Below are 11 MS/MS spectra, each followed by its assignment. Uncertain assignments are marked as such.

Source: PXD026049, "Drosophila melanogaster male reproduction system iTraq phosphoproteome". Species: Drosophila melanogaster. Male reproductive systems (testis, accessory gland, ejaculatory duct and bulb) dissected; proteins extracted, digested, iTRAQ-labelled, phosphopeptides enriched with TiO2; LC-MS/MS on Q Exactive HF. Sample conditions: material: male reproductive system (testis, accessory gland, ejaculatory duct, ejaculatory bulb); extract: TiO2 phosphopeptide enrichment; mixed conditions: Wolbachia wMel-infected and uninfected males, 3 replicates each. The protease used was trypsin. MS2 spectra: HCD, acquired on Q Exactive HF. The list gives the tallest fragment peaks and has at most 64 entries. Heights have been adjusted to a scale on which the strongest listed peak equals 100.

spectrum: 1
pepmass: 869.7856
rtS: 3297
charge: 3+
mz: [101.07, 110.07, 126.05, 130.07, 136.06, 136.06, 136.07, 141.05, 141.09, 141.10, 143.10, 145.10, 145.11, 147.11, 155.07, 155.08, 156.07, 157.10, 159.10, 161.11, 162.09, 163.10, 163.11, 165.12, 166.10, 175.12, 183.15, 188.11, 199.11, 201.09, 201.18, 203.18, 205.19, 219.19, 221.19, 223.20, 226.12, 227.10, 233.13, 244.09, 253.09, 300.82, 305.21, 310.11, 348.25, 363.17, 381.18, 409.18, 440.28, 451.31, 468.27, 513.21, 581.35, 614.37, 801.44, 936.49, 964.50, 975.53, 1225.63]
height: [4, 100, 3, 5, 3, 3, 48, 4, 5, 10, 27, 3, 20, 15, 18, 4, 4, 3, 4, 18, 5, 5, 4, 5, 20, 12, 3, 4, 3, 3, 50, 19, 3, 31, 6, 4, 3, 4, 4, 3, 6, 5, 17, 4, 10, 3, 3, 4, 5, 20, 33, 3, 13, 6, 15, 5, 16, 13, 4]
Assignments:
110.07: immonium H
136.07: immonium Y
305.21: tag ion
310.11: int. HN[+0.9840]G
440.28: a1
451.31: y1
468.27: b1
581.35: b2
614.37: y2
801.44: b4
964.50: b5
975.53: y5
Interpretation: [+304.2054]-YIYGYPYHN[+0.9840]GVPTYYK[+304.2054], 50%; alternatively [+304.2054]-YIYGYPYHNGVPTYYK[+304.2054] picked at isotope +1, 35%
The extra dalton could be deamidation or an isotope peak.

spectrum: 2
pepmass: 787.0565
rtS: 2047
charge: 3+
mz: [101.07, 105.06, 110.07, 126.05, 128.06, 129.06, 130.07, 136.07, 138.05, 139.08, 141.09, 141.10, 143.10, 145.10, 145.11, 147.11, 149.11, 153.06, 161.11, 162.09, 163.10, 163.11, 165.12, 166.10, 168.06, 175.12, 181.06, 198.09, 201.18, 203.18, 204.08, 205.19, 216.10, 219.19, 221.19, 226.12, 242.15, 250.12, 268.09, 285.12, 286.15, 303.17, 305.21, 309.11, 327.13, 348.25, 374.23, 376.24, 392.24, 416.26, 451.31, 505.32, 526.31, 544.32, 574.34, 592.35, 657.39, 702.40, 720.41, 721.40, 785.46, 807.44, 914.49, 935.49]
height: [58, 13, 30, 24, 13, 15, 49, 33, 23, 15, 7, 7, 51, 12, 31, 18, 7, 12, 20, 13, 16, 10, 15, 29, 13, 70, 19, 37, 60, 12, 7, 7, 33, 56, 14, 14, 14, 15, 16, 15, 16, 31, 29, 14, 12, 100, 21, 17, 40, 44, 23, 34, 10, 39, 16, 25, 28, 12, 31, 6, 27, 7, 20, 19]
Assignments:
101.07: immonium Q
175.12: y1
286.15: y2-NH3
303.17: y2
305.21: tag ion
392.24: b1
416.26: y3
505.32: b2
526.31: y4-H2O
544.32: y4
574.34: b3-H2O
592.35: b3
657.39: y5
702.40: b4-H2O
720.41: b4
785.46: y6
807.44: b5
914.49: y7
935.49: b6
Interpretation: [+304.2054]-SLSQSQS[+79.9663]QSQEQLQLQR, 50%; alternatively [+304.2054]-SLSQSQSQS[+79.9663]QEQLQLQR, 45%
Positional isomers that this scan does not fully resolve.

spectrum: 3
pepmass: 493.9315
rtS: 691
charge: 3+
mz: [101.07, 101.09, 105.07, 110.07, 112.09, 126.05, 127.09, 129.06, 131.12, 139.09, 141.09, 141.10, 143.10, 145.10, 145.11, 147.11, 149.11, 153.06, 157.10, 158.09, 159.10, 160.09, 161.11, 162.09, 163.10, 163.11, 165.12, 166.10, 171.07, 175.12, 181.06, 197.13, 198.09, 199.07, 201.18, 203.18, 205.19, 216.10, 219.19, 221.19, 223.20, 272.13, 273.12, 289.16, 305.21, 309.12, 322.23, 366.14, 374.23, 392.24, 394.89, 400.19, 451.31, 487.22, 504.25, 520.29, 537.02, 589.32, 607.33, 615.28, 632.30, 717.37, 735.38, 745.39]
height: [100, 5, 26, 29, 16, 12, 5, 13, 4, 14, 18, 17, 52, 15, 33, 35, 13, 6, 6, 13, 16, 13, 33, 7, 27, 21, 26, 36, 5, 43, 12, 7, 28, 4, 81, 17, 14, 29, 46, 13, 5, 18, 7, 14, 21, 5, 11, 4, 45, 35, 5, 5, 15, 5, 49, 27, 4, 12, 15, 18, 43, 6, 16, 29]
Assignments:
101.07: immonium Q
112.09: immonium R-NH3
158.09: y1-NH3
175.12: y1
272.13: y2-NH3
289.16: y2
305.21: tag ion
392.24: b1
400.19: y3-NH3
487.22: y4-NH3
504.25: y4
520.29: b2
589.32: b3-H2O
607.33: b3
615.28: y5-NH3
632.30: y5
717.37: b4-H2O
735.38: b4
745.39: y6
Interpretation: [+304.2054]-SQSQLQSQNR, 99%
Bonds covered: 8 of 9

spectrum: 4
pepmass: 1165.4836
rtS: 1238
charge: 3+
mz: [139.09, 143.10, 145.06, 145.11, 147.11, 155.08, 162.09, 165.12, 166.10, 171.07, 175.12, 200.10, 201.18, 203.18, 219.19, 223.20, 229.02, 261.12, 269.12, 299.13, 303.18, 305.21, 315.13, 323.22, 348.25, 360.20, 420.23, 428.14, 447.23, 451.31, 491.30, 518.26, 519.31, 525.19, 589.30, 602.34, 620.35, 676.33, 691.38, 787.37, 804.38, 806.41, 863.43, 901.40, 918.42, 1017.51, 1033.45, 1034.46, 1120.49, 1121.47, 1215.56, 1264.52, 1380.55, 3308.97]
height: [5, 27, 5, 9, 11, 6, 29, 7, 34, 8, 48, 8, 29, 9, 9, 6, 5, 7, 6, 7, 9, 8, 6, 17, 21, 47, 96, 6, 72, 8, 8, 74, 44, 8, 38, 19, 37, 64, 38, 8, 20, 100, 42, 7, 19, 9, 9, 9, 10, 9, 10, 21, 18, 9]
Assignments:
145.06: int. GS
155.08: int. GP
175.12: y1
200.10: int. AGA
303.18: y2
305.21: tag ion
315.13: int. DAGA
360.20: y3
420.23: b1
447.23: y4
491.30: a2
518.26: y5
519.31: b2
589.30: y6
602.34: b3-H2O
620.35: b3
676.33: y7
691.38: b4
787.37: y8-NH3
804.38: y8
806.41: b5
863.43: b6
901.40: y9-NH3
918.42: y9
1017.51: b8
1033.45: y10
1034.46: y10+i
1120.49: y11
1215.56: b10-H3PO4
1264.52: y13
Interpretation: [+304.2054]-DVTADGPGS[+79.9663]ENGDAGAAGSTN[+0.9840]GSSDNQSAASGQR picked at isotope +1, 40%; alternatively [+304.2054]-DVTADGPGS[+79.9663]EN[+0.9840]GDAGAAGSTNGSSDNQSAASGQR picked at isotope +1, 35%; alternatively [+304.2054]-DVTADGPGS[+79.9663]ENGDAGAAGSTNGSSDNQSAASGQR picked at isotope +2, 10%
The extra dalton could be deamidation or an isotope peak.

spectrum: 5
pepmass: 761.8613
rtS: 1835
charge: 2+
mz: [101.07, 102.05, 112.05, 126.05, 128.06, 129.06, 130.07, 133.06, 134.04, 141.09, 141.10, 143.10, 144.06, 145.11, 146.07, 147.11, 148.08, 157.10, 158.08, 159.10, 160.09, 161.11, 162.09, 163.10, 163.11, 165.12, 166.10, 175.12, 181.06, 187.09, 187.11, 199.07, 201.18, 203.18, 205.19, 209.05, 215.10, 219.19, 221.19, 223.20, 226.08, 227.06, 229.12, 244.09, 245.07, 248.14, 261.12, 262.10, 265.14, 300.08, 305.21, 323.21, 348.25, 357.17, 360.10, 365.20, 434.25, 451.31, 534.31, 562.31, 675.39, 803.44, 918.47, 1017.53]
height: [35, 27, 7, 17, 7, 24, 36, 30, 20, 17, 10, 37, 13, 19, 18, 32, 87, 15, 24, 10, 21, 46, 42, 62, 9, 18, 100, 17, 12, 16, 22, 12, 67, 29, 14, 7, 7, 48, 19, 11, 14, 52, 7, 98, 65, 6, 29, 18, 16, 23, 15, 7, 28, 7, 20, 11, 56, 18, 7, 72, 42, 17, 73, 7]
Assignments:
101.07: immonium Q
102.05: immonium E
134.04: y1
244.09: y2-H2O
245.07: y2-NH3
262.10: y2
305.21: tag ion
357.17: int. IQD
360.10: y3-NH3
434.25: b1
534.31: a2
562.31: b2
675.39: b3
803.44: b4
918.47: b5
1017.53: b6
Interpretation: [+304.2054]-EQIQDVEDQD, 99%
Bonds covered: 8 of 9

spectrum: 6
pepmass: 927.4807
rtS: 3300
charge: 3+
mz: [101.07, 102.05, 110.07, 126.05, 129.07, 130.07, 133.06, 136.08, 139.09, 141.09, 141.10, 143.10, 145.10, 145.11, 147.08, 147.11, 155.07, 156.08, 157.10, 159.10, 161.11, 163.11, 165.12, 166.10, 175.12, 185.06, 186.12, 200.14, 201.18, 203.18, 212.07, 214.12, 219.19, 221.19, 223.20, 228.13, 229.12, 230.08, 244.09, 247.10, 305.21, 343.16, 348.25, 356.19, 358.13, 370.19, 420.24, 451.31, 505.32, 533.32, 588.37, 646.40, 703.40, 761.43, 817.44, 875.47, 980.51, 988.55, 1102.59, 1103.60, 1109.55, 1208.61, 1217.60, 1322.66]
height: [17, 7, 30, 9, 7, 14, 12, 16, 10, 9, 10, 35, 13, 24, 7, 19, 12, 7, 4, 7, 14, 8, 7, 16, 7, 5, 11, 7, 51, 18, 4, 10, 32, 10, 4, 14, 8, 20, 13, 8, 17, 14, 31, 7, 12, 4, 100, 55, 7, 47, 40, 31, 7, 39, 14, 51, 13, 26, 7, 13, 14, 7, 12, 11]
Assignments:
101.07: immonium Q
102.05: immonium E
110.07: immonium H
136.08: immonium Y
186.12: int. NV-CO
200.14: int. NL-CO
214.12: int. NV
228.13: int. NL
229.12: int. LD
230.08: int. DN
244.09: int. N[+0.9840]Q
305.21: tag ion
343.16: int. LDN
356.19: int. QIN
358.13: int. NN[+0.9840]Q
420.24: b1
451.31: y1
505.32: a2
533.32: b2
588.37: y2
646.40: b3
703.40: y3
761.43: b4
817.44: y4
875.47: b5
980.51: y5
988.55: b6
1102.59: b7
1109.55: y6
1208.61: y7
1322.66: y8
Interpretation: [+304.2054]-DILDNLNN[+0.9840]QINVEYNDHK[+304.2054], 55%; alternatively [+304.2054]-DILDNLNNQINVEYNDHK[+304.2054] picked at isotope +1, 25%
The extra dalton could be deamidation or an isotope peak.

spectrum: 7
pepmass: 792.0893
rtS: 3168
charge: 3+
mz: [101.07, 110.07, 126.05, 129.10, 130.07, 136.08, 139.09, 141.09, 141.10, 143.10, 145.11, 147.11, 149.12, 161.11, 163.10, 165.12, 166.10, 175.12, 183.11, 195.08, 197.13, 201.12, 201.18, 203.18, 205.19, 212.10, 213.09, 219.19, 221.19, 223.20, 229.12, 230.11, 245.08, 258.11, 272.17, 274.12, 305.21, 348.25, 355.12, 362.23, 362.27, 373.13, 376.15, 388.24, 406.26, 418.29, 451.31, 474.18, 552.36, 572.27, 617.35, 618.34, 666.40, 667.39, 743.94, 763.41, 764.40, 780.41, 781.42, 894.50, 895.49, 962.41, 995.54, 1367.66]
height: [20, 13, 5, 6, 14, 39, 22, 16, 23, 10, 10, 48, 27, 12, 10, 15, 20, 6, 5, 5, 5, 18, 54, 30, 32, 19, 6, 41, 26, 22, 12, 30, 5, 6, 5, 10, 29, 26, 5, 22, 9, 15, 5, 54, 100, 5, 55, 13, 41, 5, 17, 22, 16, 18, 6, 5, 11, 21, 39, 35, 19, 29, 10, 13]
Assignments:
101.07: immonium Q
136.08: immonium Y
305.21: tag ion
355.12: int. QED-H2O
373.13: int. QED
376.15: int. PN[+0.9840]Y
406.26: b1
451.31: y1
474.18: int. TQED
552.36: y2
617.35: y8-H2O^2
618.34: b3
666.40: y3
763.41: y4-H2O
764.40: y4-NH3
781.42: b4
894.50: b5
995.54: b6
1367.66: b9
Interpretation: [+304.2054]-TPN[+0.9840]YLTQEDILDNTK[+304.2054], 60%

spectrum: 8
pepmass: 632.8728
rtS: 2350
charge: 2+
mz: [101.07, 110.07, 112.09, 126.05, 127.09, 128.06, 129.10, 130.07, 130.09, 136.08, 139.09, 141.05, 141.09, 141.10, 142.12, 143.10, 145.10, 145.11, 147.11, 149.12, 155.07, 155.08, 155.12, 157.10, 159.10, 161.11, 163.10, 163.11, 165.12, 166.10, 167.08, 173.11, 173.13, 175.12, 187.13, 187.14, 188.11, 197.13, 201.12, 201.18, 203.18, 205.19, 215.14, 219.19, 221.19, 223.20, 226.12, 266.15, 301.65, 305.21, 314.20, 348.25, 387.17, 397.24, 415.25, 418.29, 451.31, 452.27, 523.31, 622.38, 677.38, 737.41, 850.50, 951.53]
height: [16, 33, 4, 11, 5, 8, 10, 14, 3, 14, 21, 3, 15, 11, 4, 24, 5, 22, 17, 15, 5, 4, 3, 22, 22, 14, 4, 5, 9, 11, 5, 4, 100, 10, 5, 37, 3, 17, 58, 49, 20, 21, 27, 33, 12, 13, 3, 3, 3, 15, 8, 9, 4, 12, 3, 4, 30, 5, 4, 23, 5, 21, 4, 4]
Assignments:
173.13: a2
201.12: b2
305.21: tag ion
314.20: b3
397.24: b4-H2O
415.25: b4
451.31: y1
622.38: y3
737.41: y4
850.50: y5
951.53: y6
Interpretation: SIITLDGNK[+304.2054], 99%
Bonds covered: 6 of 8

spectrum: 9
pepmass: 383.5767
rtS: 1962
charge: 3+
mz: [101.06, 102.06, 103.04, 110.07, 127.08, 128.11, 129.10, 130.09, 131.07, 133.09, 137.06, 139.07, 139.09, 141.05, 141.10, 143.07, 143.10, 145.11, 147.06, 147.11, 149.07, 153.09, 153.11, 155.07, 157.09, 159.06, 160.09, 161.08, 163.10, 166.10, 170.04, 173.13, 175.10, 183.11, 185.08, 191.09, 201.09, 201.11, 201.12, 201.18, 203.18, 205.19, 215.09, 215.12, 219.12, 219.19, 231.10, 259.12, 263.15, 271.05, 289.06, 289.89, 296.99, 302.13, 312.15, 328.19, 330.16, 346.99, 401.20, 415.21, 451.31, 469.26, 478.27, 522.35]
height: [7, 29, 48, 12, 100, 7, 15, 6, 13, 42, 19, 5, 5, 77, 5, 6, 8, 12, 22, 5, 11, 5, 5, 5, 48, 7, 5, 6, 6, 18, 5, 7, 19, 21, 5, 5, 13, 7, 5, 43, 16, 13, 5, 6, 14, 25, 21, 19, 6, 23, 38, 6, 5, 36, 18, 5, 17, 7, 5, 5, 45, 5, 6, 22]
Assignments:
102.06: immonium E
173.13: a2
183.11: b2-H2O
201.12: b2
312.15: b3-H2O
330.16: b3
401.20: b4
451.31: y1
522.35: y2
Interpretation: VTEALIAK[+304.2054], 75%

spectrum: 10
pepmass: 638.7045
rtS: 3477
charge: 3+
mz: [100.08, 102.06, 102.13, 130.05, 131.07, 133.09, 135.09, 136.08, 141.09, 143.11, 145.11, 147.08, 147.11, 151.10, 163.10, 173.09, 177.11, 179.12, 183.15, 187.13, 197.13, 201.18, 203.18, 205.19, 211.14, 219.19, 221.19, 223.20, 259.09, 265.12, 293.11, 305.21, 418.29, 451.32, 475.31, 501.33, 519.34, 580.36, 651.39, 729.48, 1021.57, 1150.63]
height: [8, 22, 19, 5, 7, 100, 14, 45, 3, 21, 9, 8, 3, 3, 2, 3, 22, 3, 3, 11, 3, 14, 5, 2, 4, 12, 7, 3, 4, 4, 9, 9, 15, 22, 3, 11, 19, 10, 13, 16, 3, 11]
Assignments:
102.06: immonium E
136.08: immonium Y
305.21: tag ion
418.29: b1
451.32: y1
501.33: b2-H2O
519.34: b2
580.36: y2
651.39: y3
729.48: b4
1021.57: b6
1150.63: b7
Interpretation: [+304.2054]-LTPIYEELAQ[+0.9840]K[+304.2054], 90%
Bonds covered: 8 of 10

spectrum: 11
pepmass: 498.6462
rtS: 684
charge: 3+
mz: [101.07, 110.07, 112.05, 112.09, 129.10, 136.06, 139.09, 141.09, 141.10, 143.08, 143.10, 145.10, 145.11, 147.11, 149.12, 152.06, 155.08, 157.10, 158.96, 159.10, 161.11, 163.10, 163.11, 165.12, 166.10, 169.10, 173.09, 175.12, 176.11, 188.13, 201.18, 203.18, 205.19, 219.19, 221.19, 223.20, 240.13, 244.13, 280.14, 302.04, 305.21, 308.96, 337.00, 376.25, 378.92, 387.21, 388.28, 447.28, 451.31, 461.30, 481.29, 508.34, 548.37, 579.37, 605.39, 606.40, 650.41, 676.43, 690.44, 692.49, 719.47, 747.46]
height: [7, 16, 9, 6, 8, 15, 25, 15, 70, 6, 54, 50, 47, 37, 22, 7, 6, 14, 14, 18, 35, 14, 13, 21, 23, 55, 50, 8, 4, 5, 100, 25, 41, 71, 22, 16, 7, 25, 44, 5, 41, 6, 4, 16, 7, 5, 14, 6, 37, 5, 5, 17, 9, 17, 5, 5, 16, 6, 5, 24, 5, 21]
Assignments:
305.21: tag ion
451.31: y1
508.34: y2
579.37: y3
605.39: b3
650.41: y4
676.43: b4
719.47: a5
747.46: b5
Interpretation: K[+304.2054]TAAAPAAGK[+304.2054], 80%; alternatively [+304.2054]-KTAAAPAAGK[+304.2054], 10%
Positional isomers that this scan does not fully resolve.